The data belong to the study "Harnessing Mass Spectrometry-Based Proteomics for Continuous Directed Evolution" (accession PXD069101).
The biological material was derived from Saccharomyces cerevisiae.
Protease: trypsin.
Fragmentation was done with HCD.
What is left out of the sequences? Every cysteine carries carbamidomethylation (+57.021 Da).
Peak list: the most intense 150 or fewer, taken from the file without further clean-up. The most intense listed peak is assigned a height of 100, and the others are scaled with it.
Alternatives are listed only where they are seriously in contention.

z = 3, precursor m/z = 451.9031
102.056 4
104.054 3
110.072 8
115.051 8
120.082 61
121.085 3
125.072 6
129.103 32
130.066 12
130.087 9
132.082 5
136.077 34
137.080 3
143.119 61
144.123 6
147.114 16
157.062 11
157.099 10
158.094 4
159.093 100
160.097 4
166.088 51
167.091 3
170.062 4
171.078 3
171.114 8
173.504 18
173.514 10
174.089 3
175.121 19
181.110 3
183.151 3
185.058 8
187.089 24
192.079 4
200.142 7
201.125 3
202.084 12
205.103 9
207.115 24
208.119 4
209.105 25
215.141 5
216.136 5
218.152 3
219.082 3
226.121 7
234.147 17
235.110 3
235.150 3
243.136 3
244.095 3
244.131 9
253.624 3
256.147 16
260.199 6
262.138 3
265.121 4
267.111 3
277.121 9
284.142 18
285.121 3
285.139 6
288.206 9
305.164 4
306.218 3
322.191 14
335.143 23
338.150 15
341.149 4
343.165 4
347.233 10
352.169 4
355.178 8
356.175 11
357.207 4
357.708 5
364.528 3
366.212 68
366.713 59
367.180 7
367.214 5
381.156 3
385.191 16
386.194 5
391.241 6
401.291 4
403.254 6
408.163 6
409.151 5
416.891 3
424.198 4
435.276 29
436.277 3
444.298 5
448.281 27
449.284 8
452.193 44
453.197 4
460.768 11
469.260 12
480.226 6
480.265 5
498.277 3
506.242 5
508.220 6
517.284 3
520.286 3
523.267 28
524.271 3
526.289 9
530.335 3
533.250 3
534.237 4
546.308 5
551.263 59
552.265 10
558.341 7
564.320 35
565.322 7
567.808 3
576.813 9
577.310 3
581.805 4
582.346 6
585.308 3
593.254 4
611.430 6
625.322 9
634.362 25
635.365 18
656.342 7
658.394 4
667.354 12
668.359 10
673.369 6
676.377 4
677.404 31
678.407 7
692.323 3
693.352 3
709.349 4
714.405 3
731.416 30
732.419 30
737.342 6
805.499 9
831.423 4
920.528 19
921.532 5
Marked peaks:
ion	m/z
Imm-E	102.056
Imm-M	104.054
Imm-F	120.082
Imm-F isotope	121.085
y1-NH3	158.094
a2	174.089
y1	175.121
b2-NH3	185.058
b2	202.084
b3-H2O	285.121
y2-NH3	305.164
y2	322.191
y6^2	403.254
y3	435.276
y3 isotope	436.277
y7^2	460.768
y8-H2O^2	517.284
y8^2	526.289
y4-H2O	546.308
y4	564.320
y4 isotope	565.322
y9-H2O^2	567.808
y9^2	576.813
y9^2 isotope	577.310
y10-NH3^2	625.322
y5	677.404
y5 isotope	678.407
y6	805.499
y7	920.528
y7 isotope	921.532
Interpretation: SNTMDKLELFR
Posterior probability: 99%
Molecular formula: C58H96N16O19S; Error: +8.6 ppm; Explained intensity: 20%; Bond coverage: 9 of 10; Specificity: one end was not made by the enzyme